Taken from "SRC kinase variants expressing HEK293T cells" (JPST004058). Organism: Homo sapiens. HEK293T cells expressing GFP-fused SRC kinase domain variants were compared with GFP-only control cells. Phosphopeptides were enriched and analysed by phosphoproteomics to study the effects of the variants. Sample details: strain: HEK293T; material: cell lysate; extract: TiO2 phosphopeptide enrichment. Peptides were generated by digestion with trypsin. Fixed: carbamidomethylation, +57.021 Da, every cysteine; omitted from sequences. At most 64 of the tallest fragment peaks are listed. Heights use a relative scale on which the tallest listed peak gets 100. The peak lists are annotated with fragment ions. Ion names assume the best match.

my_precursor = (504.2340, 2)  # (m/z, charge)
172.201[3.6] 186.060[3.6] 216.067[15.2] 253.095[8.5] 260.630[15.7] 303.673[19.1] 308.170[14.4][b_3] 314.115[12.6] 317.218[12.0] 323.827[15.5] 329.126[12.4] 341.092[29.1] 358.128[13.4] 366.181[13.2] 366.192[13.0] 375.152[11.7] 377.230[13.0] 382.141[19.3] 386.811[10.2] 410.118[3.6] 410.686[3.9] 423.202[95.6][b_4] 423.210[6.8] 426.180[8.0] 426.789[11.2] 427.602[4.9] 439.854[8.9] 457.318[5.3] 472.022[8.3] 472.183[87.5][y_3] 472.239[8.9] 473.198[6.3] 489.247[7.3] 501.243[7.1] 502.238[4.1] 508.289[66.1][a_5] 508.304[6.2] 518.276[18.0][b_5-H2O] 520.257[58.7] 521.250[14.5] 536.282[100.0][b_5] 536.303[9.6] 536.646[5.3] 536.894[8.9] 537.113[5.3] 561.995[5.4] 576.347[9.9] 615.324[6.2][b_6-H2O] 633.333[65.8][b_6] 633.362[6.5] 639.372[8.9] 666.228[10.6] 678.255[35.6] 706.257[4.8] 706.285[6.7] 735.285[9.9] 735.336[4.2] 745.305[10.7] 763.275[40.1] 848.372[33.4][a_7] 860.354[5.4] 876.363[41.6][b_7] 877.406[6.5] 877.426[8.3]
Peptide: GLHDIPY(+79.97)L
Match confidence: very strong
Modified residues: phosphorylation on Y7
Chemical formula: C44H67N10O15P
Calculated monoisotopic mass: 1006.4525 Da
Precursor mass error: +0.9 ppm
Intensity explained: 46%
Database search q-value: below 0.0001
Observed mass: 1006.453 Da